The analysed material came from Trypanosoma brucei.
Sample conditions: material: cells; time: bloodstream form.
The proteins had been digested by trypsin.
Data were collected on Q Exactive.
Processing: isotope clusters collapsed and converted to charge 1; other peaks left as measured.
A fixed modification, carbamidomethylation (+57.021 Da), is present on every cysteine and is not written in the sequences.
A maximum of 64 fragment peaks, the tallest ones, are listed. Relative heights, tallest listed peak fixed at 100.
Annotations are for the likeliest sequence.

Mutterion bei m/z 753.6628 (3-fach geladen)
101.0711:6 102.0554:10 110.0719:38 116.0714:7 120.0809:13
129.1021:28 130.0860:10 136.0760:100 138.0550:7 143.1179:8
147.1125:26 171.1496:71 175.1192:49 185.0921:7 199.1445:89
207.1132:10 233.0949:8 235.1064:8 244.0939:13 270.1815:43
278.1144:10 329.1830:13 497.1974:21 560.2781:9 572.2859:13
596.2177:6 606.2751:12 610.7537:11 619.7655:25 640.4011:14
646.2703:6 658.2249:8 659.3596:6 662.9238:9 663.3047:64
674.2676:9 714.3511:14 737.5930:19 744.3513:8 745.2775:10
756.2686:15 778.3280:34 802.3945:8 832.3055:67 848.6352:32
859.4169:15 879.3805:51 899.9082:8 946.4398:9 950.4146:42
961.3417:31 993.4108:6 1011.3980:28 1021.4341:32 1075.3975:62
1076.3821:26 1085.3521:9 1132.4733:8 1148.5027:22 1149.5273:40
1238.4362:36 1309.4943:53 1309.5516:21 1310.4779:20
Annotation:
175.1192 → y1+
606.2751 → y5+
663.3047 → y6+
778.3280 → y7+
879.3805 → y8+
950.4146 → y9+
1149.5273 → y11+
899.9082 → y16++
1011.3980 → b8+
619.7655 → b10++
1309.5516 → b11+
646.2703 → y6-NH3+
1132.4733 → y11-NH3+
497.1974 → b8-H2O++
610.7537 → b10-H2O++
102.0554 → a1+
233.0949 → a2+
101.0711 → immonium Q
110.0719 → immonium H
120.0809 → immonium F
Best candidate: EMAEHFEHVQAATN(deam)GSENTR
Certainty: 0.99
Modifications: deamidation on N14 | Chemical formula: C92H139N29O36S | Theoretical neutral mass: 2257.9658 Da | Share of listed intensity explained: 33% | Bond coverage: 10 of 19 | Protein match: non-specific serine/threonine protein kinase (Tb05.26K5.430, Q57ZV8) | Organism: Trypanosoma brucei | Order taken from the database: E1-E4, H5-H8, S16-T19